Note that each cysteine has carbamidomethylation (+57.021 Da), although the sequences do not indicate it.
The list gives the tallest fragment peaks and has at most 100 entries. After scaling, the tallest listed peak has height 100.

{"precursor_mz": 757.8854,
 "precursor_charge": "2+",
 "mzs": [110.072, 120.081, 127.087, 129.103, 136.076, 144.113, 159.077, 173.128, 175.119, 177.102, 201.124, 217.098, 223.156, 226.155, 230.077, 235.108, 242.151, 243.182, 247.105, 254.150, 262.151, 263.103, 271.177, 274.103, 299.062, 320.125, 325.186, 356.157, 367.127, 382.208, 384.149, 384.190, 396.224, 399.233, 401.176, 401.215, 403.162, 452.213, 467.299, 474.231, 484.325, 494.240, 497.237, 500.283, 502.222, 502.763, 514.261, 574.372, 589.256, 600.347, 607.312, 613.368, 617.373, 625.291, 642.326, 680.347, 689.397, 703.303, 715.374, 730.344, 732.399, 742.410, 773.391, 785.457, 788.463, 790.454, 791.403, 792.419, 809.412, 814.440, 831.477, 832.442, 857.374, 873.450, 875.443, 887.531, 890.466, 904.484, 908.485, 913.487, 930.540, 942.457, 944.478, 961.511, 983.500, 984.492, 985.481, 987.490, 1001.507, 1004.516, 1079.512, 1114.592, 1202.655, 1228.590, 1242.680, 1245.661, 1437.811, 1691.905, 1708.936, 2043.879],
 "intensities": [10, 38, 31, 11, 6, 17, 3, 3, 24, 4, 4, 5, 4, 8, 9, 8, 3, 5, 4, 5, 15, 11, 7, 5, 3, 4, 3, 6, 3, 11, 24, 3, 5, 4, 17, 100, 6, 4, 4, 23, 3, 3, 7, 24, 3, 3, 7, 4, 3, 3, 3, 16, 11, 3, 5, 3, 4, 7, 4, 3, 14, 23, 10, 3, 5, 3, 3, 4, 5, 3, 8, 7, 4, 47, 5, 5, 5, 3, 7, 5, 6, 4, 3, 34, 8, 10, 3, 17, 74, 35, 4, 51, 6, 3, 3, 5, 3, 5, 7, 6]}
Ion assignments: 175.119 [y1 +R], 401.215 [y3 +PE], 500.283 [y4 +V], 613.368 [y5 +L], 742.410 [y6 +E], 873.450 [y7 +M], 1001.507 [y8 +Q], 1114.592 [y9 +L], 230.077 [b2 +DN], 401.176 [b3 +K(+43.01)], 514.261 [b4 +L], 642.326 [b5 +Q], 384.190 [y3-NH3], 983.500 [y8-H2O], 984.492 [y8-NH3], 384.149 [b3-NH3], 497.237 [b4-NH3], 625.291 [b5-NH3], 242.151 [int. LQ], 399.233 [int. NK(+43.01)L]
Interpretation: DNK(+43.01)LQMELVPER
Assignment confidence: fairly high, 90%
Formula: C63H107N19O22S
Calculated monoisotopic mass: 1513.7559 Da
Precursor error: +0.2 ppm
Precursor neutral mass: 1513.756 Da

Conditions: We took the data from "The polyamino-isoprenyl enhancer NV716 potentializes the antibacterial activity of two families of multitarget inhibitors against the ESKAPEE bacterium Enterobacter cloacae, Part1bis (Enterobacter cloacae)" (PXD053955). Species of origin: Enterobacter cloacae. Experimental condition: strain: ATCC 23355; material: cell lysate; extract: streptavidin enrichment of click-labelled proteins. Protein digestion was performed with trypsin. Instrument: Q Exactive Plus. Fragment m/z values are singly charged equivalents where a charge could be assigned, and as recorded otherwise.